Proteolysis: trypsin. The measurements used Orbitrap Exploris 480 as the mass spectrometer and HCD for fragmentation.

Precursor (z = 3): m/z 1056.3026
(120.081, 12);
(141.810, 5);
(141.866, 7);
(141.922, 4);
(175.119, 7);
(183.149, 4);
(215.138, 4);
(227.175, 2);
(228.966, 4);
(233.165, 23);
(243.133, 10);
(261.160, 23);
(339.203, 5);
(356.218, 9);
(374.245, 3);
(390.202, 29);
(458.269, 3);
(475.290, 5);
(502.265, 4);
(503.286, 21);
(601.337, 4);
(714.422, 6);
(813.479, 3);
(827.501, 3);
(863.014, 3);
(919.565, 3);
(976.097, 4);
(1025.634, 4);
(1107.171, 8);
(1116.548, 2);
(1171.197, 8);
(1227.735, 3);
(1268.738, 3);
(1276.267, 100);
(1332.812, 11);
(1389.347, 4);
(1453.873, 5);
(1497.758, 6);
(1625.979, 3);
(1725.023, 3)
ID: no reliable match
Neutral mass: 3165.886 Da